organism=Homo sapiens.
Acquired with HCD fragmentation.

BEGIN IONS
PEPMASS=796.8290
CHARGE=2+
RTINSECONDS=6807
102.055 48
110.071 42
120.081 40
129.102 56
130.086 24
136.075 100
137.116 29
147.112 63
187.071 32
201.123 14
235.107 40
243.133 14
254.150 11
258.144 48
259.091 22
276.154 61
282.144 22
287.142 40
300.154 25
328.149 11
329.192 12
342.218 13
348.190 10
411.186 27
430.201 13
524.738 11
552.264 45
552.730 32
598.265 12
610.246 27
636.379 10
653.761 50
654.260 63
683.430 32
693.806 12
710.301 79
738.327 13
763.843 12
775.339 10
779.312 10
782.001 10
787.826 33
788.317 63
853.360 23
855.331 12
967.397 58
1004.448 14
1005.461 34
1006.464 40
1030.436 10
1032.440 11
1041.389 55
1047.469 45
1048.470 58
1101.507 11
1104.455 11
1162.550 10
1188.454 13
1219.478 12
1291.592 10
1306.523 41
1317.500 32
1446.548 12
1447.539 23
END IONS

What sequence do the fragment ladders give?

The neutral mass is 1591.643 Da for the 2+ precursor at m/z 796.8290.

From the C-terminus, the y series, with water plus one proton (19.018) as its origin:
y1 147.112: +128.094 = K
y2 276.154: +129.042 = E
y4 552.264: +276.110 = possibly E + F (order not shown)
y(n) 738.327: +186.063 = possibly W, or A + D, or E + G (order not shown)
y(n) 853.360: +115.033 = D
y(n) 967.397: +114.037 = N
y(n) 1104.455: +137.058 = H
y(n) 1219.478: +115.023 = D
y(n) 1306.523: +87.045 = S
Step from the last y ion to MH+: 286.13 = an open gap

b series, read from the N-terminus, starting from a proton (1.007):
b(n) 287.142: +286.135 = an open gap
b(n) 855.331: +568.189 = an open gap
b(n) 1041.389: +186.058 = possibly A + D, or E + G (order not shown)
b(n) 1188.454: +147.065 = F
b(n) 1317.500: +129.046 = E
b(n) 1446.548: +129.048 = E
Last b -> MH+ - H2O (whole peptide): 128.09 = K

Partial sequence: [286.135 Da]SDHND[186.058 Da]FEEK.

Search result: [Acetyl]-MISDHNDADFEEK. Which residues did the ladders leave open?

286.135 Da is [Acetyl]-MI, whose residues add up to 286.135.
186.058 Da is AD, whose residues add up to 186.064.
Whole peptide: calculated 1591.646 Da, measured 1591.643.

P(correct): 0.99
Peak annotations:
102.06: E immonium
110.07: H immonium
120.08: F immonium
129.10: y1-H2O+
130.09: y1-NH3+
147.11: y1+
187.07: internal DA
201.12: internal IS
258.14: y2-H2O+
259.09: internal EE
276.15: y2+
287.14: b2+
552.26: y4+
552.73: y9++
610.25: y10++
653.76: y11++
654.26: y11++ iso1
710.30: y12++
738.33: y6+
787.83: prec-H2O++
788.32: prec-NH3++
853.36: y7+
855.33: b7+
967.40: y8+
1041.39: b9+
1104.46: y9+
1188.45: b10+
1219.48: y10+
1306.52: y11+
1317.50: b11+
1446.55: b12+